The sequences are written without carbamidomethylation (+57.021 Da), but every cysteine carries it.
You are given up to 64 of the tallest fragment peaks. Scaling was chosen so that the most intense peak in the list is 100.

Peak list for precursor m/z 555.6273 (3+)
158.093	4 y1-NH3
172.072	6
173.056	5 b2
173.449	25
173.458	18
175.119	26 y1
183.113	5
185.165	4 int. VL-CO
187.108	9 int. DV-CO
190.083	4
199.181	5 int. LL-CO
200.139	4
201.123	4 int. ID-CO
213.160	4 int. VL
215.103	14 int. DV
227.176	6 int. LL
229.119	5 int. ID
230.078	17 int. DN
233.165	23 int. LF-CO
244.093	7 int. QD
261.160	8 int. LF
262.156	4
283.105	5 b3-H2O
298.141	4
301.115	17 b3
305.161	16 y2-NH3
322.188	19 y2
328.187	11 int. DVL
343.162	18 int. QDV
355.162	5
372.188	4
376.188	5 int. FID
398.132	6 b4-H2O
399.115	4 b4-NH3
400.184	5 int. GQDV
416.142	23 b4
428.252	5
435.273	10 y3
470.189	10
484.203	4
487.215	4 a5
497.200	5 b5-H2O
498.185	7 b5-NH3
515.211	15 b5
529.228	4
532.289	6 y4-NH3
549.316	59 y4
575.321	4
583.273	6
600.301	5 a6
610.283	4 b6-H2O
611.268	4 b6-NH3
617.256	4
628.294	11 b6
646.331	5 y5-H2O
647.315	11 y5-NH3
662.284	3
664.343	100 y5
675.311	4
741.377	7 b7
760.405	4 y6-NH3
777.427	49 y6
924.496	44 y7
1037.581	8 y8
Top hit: DGQDVLLFIDNIFR 99%
Precursor error: +1.9 ppm
Intensity explained: 83%
Bond coverage: 12 of 13
Organism: Fusobacterium nucleatum
Measured neutral mass: 1663.860 Da

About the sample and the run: The specimen is from Fusobacterium nucleatum subsp. nucleatum ATCC 23726. The sample: strain: ATCC 23726; material: cells; genome: NZ_CP028109.1. The protease here was trypsin. Which instrument and fragmentation? Orbitrap Fusion and HCD.